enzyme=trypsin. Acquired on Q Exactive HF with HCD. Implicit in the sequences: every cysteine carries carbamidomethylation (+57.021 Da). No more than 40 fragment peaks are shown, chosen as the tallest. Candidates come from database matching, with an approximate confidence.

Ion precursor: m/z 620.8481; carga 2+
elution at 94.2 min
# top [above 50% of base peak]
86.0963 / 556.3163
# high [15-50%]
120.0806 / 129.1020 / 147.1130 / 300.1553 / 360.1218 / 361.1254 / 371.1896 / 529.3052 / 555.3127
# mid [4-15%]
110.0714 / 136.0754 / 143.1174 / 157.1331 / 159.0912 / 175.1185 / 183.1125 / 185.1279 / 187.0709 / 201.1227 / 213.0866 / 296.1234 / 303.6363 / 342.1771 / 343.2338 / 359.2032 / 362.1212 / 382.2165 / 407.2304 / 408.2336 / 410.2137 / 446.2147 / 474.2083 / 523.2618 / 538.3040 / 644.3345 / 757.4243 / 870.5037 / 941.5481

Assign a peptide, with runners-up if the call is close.
1) DAIAILDGIPSR	almost certain

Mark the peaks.
  86.10 Imm-L/I
  175.12 y1
  187.07 b2
  300.16 b3
  342.18 y3-NH3
  359.20 y3
  371.19 b4
  529.31 y5
  644.33 y6
  757.42 y7
  870.50 y8
  941.55 y9

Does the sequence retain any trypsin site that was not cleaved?
Missed cleavages: none.

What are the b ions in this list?
b2, b3 and b4.

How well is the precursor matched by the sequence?
Error -0.5 ppm vs. calculated m/z 620.8484.

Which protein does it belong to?
Anaphase-promoting complex subunit 7 (ANAPC7, Q9UJX3, Homo sapiens), residues 120 to 131.